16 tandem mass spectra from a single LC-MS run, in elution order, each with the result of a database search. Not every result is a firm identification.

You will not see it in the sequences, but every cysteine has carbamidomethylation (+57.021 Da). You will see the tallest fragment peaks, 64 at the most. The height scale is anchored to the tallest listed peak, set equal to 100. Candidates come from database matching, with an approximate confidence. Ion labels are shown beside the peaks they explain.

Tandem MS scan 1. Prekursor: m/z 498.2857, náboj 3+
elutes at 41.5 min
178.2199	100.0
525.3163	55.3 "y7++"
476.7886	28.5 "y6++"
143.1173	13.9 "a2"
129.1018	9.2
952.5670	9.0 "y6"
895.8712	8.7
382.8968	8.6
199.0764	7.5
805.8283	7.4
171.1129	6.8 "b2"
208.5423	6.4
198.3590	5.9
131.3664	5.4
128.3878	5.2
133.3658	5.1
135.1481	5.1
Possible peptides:
  AVLCPPPVK(+114.04)K(+114.04)R: very weak, 35%

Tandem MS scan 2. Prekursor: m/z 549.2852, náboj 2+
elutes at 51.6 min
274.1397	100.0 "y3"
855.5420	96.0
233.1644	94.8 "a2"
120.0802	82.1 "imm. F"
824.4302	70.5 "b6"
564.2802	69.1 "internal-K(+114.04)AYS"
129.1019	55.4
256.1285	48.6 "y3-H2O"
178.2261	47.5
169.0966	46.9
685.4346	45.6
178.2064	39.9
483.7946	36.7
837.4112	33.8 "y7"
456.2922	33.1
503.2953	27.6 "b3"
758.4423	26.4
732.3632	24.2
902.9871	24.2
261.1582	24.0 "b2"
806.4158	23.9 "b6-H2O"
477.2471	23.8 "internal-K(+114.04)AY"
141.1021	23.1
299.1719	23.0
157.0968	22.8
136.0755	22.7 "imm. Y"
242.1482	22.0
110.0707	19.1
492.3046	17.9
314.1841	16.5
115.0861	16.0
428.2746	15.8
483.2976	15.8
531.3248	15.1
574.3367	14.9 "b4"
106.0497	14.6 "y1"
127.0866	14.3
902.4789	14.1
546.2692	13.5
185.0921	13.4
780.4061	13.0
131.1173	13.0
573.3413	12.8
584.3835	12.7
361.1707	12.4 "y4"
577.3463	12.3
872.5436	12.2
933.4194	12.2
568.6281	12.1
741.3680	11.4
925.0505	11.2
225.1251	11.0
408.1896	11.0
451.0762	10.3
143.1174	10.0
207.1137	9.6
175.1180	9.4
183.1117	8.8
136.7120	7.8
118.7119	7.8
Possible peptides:
  FLK(+114.04)AYSPAS: very strong, 99%

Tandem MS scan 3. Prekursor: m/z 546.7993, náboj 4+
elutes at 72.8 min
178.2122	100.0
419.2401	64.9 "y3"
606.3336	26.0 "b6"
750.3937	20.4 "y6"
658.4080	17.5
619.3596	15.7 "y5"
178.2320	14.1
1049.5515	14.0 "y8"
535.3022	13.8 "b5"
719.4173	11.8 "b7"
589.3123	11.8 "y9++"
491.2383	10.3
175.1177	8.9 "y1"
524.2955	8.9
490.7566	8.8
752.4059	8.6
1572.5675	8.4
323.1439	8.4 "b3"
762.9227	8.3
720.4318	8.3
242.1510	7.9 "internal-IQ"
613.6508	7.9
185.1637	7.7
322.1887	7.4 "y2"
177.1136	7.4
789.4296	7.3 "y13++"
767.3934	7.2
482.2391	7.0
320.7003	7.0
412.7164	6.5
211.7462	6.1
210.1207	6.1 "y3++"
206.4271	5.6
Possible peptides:
  QGHIVAISSIQGK(+114.04)MSIPFR via the M+1 peak: very strong, 99%

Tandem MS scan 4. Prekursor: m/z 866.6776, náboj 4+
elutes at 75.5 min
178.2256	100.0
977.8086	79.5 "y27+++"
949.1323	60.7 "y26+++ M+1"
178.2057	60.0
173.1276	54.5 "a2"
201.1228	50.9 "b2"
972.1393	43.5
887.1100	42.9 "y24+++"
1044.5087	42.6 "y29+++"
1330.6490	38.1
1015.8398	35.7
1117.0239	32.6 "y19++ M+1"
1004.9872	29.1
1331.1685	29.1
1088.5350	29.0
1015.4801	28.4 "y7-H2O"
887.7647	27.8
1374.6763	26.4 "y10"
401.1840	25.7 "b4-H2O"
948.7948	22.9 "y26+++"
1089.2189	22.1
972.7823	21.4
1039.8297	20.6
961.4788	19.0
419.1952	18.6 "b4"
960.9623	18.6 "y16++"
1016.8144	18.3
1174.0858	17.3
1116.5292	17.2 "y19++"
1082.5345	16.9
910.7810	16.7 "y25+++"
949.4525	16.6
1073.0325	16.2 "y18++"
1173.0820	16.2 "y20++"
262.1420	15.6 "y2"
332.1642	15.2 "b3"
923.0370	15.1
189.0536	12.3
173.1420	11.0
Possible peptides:
  SLMSISNAGSGLLSHSSTLTGSPIMEEK(+114.04)RDDK via the M+1 peak: strong, 90%

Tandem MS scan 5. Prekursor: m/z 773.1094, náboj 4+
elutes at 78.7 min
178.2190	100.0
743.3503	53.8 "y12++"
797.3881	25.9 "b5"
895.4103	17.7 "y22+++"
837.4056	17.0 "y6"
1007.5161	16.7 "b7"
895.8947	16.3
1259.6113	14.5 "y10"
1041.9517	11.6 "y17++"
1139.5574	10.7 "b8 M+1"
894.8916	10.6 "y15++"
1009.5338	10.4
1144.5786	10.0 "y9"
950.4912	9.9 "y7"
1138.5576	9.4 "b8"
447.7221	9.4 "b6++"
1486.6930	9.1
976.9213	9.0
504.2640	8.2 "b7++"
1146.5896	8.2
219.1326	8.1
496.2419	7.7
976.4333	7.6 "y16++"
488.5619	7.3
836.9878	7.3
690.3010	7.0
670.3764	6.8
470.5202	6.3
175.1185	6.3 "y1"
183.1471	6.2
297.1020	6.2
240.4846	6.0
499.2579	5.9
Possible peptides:
  YK(+114.04)VEYPIMYSTDPEN(+0.98)GHIFNCIQR: strong, 90%

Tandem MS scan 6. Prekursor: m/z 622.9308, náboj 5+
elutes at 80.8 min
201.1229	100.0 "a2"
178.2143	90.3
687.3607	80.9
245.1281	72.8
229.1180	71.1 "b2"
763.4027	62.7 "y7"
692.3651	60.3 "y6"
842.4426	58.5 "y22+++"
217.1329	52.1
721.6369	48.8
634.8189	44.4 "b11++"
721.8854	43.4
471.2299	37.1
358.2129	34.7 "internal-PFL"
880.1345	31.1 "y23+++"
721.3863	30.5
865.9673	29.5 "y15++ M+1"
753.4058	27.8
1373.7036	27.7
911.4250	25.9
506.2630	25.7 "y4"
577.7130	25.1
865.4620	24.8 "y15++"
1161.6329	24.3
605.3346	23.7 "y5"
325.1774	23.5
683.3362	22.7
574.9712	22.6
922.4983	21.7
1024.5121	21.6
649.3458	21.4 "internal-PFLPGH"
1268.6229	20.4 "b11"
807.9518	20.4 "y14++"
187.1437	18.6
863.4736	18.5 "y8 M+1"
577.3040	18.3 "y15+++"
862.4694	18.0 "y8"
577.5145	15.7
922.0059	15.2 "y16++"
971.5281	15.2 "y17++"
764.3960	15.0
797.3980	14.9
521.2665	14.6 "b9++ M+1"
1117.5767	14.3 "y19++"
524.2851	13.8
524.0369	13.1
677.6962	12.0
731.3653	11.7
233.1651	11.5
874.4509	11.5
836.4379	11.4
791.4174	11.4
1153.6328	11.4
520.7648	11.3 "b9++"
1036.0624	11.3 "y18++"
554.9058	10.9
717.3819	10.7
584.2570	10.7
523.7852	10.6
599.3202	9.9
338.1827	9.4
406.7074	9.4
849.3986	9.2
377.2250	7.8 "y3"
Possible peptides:
  VEPFLPGHYEVLDLK(+114.04)PN(+0.98)GKVASVEMVK: strong, 90%

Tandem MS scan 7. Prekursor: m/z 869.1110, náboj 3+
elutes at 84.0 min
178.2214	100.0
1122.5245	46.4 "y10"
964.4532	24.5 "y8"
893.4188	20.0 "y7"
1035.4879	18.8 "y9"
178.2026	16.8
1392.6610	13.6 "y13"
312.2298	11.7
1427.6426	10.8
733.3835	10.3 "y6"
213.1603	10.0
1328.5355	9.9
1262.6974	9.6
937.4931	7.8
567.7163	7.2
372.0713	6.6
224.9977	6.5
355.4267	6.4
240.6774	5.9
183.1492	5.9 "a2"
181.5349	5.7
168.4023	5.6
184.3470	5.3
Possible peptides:
  PLNTWK(+114.04)IFVGNVSAACTSQELR: strong, 90%

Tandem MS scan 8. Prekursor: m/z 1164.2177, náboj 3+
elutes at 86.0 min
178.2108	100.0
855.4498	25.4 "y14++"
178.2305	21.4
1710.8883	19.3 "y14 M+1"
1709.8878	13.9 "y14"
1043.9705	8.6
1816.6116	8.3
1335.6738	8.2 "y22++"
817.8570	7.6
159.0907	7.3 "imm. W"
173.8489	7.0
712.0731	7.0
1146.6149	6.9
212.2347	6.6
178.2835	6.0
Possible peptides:
  VEMGTSSQNDVDMSWIPQETLNQINK(+114.04)ASPR via the M+1 peak: weak, 60%

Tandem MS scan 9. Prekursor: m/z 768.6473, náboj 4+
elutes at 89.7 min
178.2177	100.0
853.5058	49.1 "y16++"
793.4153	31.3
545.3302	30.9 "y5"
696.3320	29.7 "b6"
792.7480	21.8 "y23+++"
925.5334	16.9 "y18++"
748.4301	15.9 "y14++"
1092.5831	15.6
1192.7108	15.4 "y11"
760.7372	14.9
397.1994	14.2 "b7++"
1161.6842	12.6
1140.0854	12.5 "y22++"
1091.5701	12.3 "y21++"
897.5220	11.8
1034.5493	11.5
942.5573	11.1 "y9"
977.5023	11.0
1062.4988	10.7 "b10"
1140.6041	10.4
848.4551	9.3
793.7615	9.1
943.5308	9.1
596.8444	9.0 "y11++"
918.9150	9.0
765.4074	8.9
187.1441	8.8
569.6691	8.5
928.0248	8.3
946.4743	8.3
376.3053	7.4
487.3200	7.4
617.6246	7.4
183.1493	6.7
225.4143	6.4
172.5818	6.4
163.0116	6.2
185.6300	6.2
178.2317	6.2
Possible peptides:
  YGYKPSPPN(+0.98)GCGSPLFGVHLNIGIPSLTK: moderate, 75%

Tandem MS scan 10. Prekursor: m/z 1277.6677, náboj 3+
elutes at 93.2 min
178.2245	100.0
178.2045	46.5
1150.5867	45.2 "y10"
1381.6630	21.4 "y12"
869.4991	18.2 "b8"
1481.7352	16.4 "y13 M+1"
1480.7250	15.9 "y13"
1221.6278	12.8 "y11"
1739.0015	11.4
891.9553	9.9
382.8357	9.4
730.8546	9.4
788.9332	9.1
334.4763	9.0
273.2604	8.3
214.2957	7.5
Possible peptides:
  KQSLGELIGTLNAAK(+114.04)VPADTEVVCAPPTAYIDFAR via the M+1 peak: very weak, 30%
  K(+114.04)QSLGELIGTLNAAKVPADTEVVCAPPTAYIDFAR via the M+1 peak: very weak, 30%

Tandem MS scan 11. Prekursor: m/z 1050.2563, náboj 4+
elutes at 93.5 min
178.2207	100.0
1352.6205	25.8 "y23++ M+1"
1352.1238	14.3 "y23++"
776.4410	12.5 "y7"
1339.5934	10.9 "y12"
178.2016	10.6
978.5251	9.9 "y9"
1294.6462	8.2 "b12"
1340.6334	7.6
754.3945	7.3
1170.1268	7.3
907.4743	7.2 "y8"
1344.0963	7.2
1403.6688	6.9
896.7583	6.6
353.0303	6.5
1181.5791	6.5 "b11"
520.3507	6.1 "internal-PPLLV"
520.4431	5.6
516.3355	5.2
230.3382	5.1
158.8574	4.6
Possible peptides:
  AAYPDLENPPLLVTPSQQAK(+114.04)FGDYQCNSAMGISQMLK via the M+1 peak: weak, 45%
  AAYPDLENPPLLVTPSQQAK(+114.04)FGDYQCN(+0.98)SAMGISQMLK: very weak, 5%

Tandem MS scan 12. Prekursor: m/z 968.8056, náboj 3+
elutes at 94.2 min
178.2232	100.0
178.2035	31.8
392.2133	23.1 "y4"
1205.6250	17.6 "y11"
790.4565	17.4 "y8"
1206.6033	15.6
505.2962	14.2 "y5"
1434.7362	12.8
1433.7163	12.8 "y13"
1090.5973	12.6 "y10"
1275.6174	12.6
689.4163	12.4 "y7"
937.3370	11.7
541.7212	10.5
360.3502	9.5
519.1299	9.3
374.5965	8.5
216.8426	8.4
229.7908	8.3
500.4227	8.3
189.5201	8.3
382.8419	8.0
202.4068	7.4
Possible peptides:
  ELIK(+114.04)N(+0.98)GANCNLEDLDNWTALISASK: weak, 60%
  ELIK(+114.04)NGAN(+0.98)CNLEDLDNWTALISASK: very weak, 10%
  ELIK(+114.04)NGANCN(+0.98)LEDLDNWTALISASK: very weak, 10%

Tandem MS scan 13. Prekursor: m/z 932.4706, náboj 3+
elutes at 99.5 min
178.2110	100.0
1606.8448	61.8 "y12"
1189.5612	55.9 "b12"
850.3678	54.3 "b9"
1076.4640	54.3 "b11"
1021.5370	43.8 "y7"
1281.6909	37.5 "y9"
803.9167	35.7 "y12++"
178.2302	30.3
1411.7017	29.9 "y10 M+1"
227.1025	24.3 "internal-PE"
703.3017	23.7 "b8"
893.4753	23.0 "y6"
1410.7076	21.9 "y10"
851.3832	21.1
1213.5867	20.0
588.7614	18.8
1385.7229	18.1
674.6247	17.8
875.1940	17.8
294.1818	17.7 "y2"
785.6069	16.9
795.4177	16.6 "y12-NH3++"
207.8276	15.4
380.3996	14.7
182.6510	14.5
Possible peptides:
  PGGDFGTAFPEIPVEFLQEK(+114.04)EVFK: strong, 90%

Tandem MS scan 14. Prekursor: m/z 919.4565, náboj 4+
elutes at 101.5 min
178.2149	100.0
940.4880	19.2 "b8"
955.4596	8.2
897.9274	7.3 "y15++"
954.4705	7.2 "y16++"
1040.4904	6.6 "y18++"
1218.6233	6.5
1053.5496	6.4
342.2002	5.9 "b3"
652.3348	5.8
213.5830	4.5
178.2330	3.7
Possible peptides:
  DILLCDPIPLDTEVTALSEDEYFSAGVVK(+114.04)GHR via the M+1 peak: weak, 60%

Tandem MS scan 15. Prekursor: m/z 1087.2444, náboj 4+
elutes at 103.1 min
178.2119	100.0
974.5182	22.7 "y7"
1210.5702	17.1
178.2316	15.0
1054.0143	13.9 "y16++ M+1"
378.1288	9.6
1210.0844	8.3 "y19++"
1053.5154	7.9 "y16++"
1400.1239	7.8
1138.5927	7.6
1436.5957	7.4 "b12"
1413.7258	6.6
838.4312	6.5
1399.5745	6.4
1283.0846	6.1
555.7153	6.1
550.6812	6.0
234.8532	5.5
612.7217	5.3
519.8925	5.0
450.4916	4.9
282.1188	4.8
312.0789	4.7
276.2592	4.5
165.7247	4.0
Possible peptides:
  ETEEEKEIADFDIFDDPESPFSTFNFQYPNQAFK(+114.04)R via the M+1 peak: weak, 50%
  ETEEEKEIADFDIFDDPESPFSTFN(+0.98)FQYPNQAFK(+114.04)R: very weak, 5%

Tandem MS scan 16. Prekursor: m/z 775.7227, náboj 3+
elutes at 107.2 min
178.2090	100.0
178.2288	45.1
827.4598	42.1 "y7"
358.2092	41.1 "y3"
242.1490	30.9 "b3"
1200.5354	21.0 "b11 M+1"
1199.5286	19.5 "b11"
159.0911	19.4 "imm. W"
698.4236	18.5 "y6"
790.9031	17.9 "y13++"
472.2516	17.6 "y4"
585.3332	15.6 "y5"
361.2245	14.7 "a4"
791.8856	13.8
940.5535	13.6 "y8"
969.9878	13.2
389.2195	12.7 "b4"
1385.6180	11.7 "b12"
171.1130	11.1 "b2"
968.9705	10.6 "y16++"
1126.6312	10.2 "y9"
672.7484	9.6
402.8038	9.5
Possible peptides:
  GLAFIQDPDGYWIEILNPNK, carrying a sodium ion in place of a proton (+21.982 Da) at an undetermined site: strong, 90%

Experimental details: Biological source: Homo sapiens. Proteins were proteolysed with trypsin. Tandem mass spectra were obtained on Orbitrap Fusion Lumos by means of HCD fragmentation.